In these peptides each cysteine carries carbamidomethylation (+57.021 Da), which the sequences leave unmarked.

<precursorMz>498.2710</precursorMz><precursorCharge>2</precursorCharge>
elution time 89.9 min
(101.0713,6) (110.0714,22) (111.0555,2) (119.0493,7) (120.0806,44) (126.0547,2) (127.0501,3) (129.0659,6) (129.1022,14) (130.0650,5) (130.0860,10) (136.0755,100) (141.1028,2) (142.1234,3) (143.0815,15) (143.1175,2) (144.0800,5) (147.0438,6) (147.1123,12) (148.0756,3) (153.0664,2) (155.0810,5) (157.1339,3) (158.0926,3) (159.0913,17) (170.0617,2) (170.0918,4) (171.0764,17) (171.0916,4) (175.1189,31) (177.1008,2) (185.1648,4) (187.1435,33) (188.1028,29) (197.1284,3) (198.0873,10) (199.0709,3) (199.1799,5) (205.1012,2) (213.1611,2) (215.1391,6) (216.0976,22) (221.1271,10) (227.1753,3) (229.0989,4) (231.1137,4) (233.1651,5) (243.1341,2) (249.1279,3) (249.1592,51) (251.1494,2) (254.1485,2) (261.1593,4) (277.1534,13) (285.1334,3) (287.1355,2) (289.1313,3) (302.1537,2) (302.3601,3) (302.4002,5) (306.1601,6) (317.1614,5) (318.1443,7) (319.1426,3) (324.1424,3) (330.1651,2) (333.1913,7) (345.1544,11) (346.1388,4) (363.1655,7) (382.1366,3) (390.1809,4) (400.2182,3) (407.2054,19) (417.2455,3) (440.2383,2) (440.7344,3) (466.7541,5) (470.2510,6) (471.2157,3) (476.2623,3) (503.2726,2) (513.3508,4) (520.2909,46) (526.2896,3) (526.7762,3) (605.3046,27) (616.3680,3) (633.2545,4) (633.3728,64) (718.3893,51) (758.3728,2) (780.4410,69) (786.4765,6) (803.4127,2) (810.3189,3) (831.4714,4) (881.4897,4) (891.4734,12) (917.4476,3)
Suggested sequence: NTFLLTMR
Confidence: secure, 99%
Mods: none
Molecular formula: C44H74N12O12S
Theoretical neutral mass: 994.5270 Da
Precursor mass error: +0.5 ppm
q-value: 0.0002
Neutral mass: 994.527 Da
Fragment annotation:
immonium F 120.08
y1-NH3 158.09
y1 175.12
a2 188.10
b2-H2O 198.09
b2-NH3 199.07
b2 216.10
y2-NH3 289.13
y2 306.16
b3-H2O 345.15
b3-NH3 346.14
b3 363.17
y3-NH3 390.18
y3 407.21
y4 520.29
y5 633.37
y6 780.44
b7-H2O 803.41
y7 881.49

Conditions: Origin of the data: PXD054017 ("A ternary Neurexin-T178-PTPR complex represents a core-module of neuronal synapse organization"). The study's record names Mus musculus and Rattus norvegicus. Sample conditions: material: brain membrane fraction; treatment: none (input membranes); method: Q Exactive HF-X, HCD top25. The protease used was trypsin. The experiment used HCD for fragmentation.